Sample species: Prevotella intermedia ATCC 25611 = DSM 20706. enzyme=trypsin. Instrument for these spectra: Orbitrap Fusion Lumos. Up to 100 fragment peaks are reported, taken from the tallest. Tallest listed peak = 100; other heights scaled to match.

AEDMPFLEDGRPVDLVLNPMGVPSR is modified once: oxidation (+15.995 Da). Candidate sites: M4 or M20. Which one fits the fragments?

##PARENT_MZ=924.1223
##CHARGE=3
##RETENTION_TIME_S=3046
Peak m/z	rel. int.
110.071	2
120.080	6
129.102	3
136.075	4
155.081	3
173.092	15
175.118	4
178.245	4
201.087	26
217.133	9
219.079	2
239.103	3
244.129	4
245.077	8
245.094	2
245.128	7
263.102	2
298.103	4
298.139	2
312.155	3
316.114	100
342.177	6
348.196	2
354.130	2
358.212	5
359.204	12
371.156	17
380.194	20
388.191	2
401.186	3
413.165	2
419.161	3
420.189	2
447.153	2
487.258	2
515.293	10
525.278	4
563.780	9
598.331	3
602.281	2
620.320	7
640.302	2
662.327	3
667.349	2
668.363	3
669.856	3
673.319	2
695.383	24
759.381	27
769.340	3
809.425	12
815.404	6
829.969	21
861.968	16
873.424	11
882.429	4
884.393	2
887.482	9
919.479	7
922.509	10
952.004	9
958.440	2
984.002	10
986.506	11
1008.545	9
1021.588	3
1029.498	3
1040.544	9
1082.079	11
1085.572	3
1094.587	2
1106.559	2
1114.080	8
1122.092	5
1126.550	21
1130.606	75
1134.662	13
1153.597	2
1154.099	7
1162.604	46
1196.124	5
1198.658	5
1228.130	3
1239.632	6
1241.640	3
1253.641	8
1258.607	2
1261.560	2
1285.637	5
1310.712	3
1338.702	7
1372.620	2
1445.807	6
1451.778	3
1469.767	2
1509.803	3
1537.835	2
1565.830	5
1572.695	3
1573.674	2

The ions y7(2+) at 380.194, y7 at 759.381 and y21(2+) at 1162.604 fit M20 and not M4. The site is M20, and the peptide is written AEDMPFLEDGRPVDLVLNPM[Oxidation]GVPSR.

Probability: 0.99
Fragment matches:
b3	316.114
y21-CH4SO(2+)	1130.606
y21(2+)	1162.604
y7	759.381
b2	201.087
y7-CH4SO	695.383
y16-CH4SO(2+)	829.969
y7(2+)	380.194
y16(2+)	861.968
a2	173.092
y11-CH4SO	1134.662
y3	359.204
y8-CH4SO	809.425
y20-CH4SO(2+)	1082.079
y9	986.506
y8	873.424
y5	515.293
y9-CH4SO	922.509
y18(2+)	984.002
y19-CH4SO(2+)	1008.545
y17-CH4SO(2+)	887.482
y18-CH4SO(2+)	952.004
y19(2+)	1040.544
PF-CO internal	217.133
y23-CH4SO(2+)	1253.641
ED internal	245.077
y20(2+)	1114.080
y21-NH3(2+)	1154.099
PF internal	245.128
y17(2+)	919.479
y14-CH4SO	1445.807
immonium F	120.080
y3-NH3	342.177
y11	1198.658
PFL internal	358.212
y23(2+)	1285.637
y22-CH4SO(2+)	1196.124
b3-H2O	298.103
y1	175.118
y6	662.327
y22(2+)	1228.130
y6-CH4SO	598.331
PM[Oxidation]GV internal	401.186
PVD internal	312.155
a4	419.161
b14	1572.695
y14	1509.803
y10	1085.572
PM[Oxidation] internal	245.094
y21-H2O(2+)	1153.597
y7-CH4SO(2+)	348.196
b4	447.153
PFLED internal	602.281
b11	1261.560
PFLE internal	487.258